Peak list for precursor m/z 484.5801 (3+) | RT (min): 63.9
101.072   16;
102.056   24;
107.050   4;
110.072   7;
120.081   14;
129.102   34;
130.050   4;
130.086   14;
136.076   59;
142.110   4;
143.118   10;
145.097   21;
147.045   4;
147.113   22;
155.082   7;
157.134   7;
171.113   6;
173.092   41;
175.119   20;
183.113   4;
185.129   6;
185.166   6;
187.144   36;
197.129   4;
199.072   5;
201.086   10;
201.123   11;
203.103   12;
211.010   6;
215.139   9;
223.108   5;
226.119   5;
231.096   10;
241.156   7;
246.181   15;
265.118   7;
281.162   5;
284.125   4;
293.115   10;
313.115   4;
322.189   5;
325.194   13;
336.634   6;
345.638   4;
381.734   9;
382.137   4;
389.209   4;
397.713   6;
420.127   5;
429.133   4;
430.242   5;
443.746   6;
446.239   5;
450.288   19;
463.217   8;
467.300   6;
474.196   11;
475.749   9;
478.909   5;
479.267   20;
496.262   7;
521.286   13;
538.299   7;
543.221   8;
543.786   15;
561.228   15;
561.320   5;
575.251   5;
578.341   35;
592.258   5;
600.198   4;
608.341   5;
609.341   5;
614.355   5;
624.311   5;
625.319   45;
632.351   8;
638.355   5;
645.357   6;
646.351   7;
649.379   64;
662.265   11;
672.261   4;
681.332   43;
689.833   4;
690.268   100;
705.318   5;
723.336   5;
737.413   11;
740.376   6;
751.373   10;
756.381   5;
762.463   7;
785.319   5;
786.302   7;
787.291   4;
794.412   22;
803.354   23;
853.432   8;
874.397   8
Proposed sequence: DRSDSEIAQFRK
Match confidence: very strong
Modifications: none | Molecular formula: C60H98N20O22 | Matched intensity: 40% | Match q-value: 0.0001 | From protein: ATP-dependent RNA helicase DBP2 (DBP2, P24783) | Residues: 86-97 | Taxon: Saccharomyces cerevisiae
Labelled peaks:
101.07 Q immonium
102.06 E immonium
120.08 F immonium
129.10 y1-H2O
130.09 y1-NH3
147.11 y1
281.16 y4-NH3++
325.19 y5++
336.63 b6-H2O++
345.64 b6++
381.73 y6++
446.24 y11+++
450.29 y3
474.20 b4
478.91 precursor-NH3+++
543.22 b5-H2O
561.23 b5
561.32 y4-NH3
578.34 y4
632.35 y5-NH3
649.38 y5
672.26 b6-H2O
690.27 b6
762.46 y6
803.35 b7
874.40 b8

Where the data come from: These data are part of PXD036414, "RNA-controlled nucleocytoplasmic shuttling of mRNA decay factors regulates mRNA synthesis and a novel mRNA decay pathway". The sample comes from Saccharomyces cerevisiae. Conditions of this sample: treatment: anti-FLAG pull-down (bait Xrn1-FLAG); extract: SDS-PAGE in-gel tryptic digest. Proteolysis was carried out with trypsin. Instrument = Q Exactive; fragmentation = HCD.